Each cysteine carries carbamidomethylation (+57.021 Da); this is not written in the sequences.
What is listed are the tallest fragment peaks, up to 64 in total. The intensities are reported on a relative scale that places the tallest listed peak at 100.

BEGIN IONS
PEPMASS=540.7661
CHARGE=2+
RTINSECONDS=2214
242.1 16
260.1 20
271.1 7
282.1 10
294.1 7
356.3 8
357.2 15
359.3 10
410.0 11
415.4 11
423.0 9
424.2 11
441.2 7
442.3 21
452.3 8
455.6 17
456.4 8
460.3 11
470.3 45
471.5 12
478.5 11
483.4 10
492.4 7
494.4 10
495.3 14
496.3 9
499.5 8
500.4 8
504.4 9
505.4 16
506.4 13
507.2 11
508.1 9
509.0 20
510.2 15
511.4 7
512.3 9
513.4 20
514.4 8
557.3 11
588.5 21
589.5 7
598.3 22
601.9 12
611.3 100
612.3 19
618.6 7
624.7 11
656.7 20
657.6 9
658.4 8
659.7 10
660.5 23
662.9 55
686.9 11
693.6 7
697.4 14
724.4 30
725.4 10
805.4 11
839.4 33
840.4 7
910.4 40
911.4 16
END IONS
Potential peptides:
* GLADISTEM(ox)K: very high, 99%
Modifications: oxidation on M9; Molecular formula: C44H77N11O18S; Monoisotopic mass: 1079.5169 Da; Mass error: +0.7 ppm; Explained intensity: 38%; Cleavages seen: 7 of 9; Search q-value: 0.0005; Source protein: dihydrolipoyllysine-residue acetyltransferase (TCDM_04768, V5BFP9); Location: 351-360; Residues the ladder does not order: T7-E8, M9-K10
Annotation:
ion	m/z
b3	242.1
y2	294.1
b4	357.2
b5-H2O	452.3
b5	470.3
b5 isotope	471.5
y9^2	512.3
b6	557.3
y5	611.3
y5 isotope	612.3
y6	724.4
y6 isotope	725.4
y7	839.4
y7 isotope	840.4
y8	910.4
y8 isotope	911.4

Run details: The biological source of the sample is Trypanosoma cruzi Dm28c. Affinity-purified proteins were run into 4–12% NuPAGE gel, silver-stained, excised and digested in-gel with trypsin; peptides were analysed by nano LC-MS/MS on C18 with an Orbitrap (data-dependent CID). The sample: strain: Dm28c; genotype: wild type. Protease for the digest: trypsin. Recorded on LTQ Orbitrap XL ETD. Fragments were measured at unit resolution, so match them within 0.5 m/z.